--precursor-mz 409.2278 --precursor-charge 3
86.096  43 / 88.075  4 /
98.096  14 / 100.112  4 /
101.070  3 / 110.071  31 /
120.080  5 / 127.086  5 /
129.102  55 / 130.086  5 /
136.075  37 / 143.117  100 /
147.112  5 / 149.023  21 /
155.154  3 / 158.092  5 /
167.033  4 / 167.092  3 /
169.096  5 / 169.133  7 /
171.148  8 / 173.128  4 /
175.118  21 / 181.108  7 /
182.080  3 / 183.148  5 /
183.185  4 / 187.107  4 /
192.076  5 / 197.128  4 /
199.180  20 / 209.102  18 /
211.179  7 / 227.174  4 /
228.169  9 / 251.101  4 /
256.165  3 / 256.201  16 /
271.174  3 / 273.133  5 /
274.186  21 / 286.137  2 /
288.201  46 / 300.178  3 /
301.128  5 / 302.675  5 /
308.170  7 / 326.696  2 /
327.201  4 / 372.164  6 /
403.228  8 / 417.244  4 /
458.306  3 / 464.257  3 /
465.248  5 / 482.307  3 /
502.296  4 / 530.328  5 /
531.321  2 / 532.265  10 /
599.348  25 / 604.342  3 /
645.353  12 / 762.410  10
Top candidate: [Carbamidomethyl]-VVAHYPVEVR
Match probability: 65%
Observed mass: 1224.662 Da
Interpreted peaks: 175.118: y1, 274.186: y2, 403.228: y3, 502.296: y4, 599.348: y5, 300.178: y5^2, 762.410: y6, 256.165: b2, 327.201: b3, 464.257: b4, 158.092: y1-NH3, 129.102: a1, 228.169: a2, 308.170: VAH internal, 372.164: AHY internal, 110.071: imm H, 136.075: imm Y

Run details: Proteins were digested with trypsin. Dissociation method: HCD.